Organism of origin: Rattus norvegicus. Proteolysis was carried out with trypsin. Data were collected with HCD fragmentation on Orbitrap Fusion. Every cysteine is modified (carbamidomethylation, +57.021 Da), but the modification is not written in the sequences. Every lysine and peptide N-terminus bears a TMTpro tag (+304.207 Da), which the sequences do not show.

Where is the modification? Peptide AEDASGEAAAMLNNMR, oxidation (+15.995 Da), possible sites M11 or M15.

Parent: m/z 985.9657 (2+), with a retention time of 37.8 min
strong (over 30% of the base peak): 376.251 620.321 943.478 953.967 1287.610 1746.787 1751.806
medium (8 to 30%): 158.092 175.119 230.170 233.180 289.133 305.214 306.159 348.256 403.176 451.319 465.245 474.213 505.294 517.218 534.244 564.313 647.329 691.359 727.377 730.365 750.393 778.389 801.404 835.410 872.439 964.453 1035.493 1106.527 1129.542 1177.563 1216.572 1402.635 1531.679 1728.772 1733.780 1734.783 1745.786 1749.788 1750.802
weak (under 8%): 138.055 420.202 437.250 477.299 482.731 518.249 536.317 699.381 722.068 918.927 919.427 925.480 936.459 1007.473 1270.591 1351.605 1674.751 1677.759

Agreement with y2 at 306.159, y4 at 534.244 and y5 at 647.329 is found for M11 but not for M15. Modification site M11, peptide AEDASGEAAAM(ox)LNNMR.

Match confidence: near certain, 99%
Peak annotations: {"158.092": "y1-NH3", "175.119": "y1", "289.133": "y2-NH3", "305.214": "whole tag", "306.159": "y2", "348.256": "a1", "376.251": "b1", "403.176": "y3-NH3", "420.202": "y3", "477.299": "a2", "505.294": "b2", "517.218": "y4-NH3", "534.244": "y4", "620.321": "b3", "647.329": "y5", "691.359": "b4", "730.365": "y6-CH4SO", "750.393": "a5", "778.389": "b5", "801.404": "y7-CH4SO", "835.410": "b6", "872.439": "y8-CH4SO", "936.459": "a7", "943.478": "y9-CH4SO", "953.967": "precursor-CH4SO++", "964.453": "b7", "1007.473": "y9", "1035.493": "b8", "1106.527": "b9", "1129.542": "y11-CH4SO", "1177.563": "b10", "1216.572": "y12-CH4SO", "1287.610": "y13-CH4SO", "1351.605": "y13", "1402.635": "y14-CH4SO", "1531.679": "y15-CH4SO"}